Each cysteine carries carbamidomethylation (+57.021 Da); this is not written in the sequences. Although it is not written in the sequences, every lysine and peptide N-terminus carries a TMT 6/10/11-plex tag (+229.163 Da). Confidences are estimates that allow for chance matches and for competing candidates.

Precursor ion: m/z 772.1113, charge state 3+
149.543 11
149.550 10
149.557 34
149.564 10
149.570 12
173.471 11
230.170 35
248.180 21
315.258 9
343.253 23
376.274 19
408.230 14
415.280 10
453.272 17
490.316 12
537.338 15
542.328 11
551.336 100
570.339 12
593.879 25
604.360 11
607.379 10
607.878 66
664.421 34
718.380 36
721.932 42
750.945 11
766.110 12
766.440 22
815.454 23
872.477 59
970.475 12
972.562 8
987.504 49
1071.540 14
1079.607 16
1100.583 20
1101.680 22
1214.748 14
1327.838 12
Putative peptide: KLEASNILN[Deamidated]GPNNNK
Match confidence: firm
Could also be: -
Modifications: deamidation on N9
Elemental formula: C92[13C]12H175N24[15N]3O31
Calculated monoisotopic mass: 2313.3261 Da
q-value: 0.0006
Protein: mitogen-activated protein kinase (CTHT_0022860, G0S4H6)
Location: 782-796
Taxon: Chaetomium thermophilum
Assigned peaks:
- 230.17: tag ion
- 376.27: y1
- 408.23: y5^2
- 415.28: b3^2
- 490.32: y2
- 542.33: b6-H2O^2
- 551.34: b6^2
- 604.36: y3
- 607.88: b7^2
- 664.42: b8^2
- 721.93: b9^2
- 766.11: precursor-H2O^3
- 766.44: precursor-NH3^3
- 815.45: y5
- 872.48: y6
- 970.48: y7-NH3
- 987.50: y7
- 1100.58: y8
- 1214.75: b7
- 1327.84: b8

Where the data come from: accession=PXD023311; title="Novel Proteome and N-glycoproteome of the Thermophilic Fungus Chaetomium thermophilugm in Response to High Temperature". Species: Thermochaetoides thermophila. Sample details: strain: CGMCC 3.17990; material: mycelium; medium: CCM medium; time: 3 days growth; temperature: 30, 50 and 55 °C mixed in one TMT set; fraction: 8. The peptides come from proteins digested with trypsin. Note that the data were acquired on Q Exactive Plus with HCD fragmentation.